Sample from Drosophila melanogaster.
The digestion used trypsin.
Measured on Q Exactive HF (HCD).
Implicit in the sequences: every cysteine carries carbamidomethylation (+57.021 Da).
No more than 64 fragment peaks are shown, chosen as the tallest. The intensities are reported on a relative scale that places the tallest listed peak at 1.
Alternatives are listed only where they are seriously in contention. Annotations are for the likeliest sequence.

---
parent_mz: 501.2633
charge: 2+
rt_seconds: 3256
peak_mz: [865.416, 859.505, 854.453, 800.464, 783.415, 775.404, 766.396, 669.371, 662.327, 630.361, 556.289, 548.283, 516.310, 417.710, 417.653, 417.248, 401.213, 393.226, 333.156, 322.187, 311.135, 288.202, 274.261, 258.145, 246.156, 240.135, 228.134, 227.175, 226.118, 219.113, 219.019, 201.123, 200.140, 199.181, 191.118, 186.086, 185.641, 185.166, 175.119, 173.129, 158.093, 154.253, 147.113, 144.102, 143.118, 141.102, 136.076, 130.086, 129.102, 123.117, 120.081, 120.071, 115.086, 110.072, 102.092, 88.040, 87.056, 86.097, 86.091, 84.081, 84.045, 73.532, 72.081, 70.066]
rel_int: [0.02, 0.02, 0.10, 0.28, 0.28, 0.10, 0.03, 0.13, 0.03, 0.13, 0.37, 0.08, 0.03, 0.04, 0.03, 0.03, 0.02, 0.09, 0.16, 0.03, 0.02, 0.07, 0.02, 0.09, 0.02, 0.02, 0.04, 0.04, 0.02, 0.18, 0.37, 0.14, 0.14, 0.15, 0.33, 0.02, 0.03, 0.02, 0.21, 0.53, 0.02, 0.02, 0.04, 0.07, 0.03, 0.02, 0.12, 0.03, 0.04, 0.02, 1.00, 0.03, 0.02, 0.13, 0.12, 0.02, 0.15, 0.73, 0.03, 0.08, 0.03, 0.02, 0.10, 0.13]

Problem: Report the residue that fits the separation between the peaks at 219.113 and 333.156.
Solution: Spacing 114.043 -> asparagine (N), residue mass 114.043.

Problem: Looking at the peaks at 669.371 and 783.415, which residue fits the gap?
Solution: The spacing of 114.044 matches asparagine (N), whose residue mass is 114.043.

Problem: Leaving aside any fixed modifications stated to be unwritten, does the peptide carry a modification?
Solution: None.

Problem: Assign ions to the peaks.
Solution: 120.081: immonium F | 86.097: immonium L/I | 556.289: y4 | 191.118: a2 | 783.415: y6 | 175.119: y1 | 219.113: b2 | 333.156: b3 | 87.056: immonium N | 200.140: int NI-CO | 669.371: y5 | 136.076: immonium Y | 854.453: y7 | 393.226: y3 | 228.134: int NI | 766.396: y6-NH3 | 158.093: y1-NH3 | 246.156: y2 | 186.086: int AN

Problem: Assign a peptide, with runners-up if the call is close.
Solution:
* FANIYFAR, probability 0.99
Probably co-isolated: SLGLNVELR, 2+, precursor 500.79. Ions: 201.123: b2 | 258.145: b3 | 288.202: y2 | 417.248: y3 | 630.361: y5 | 800.464: y7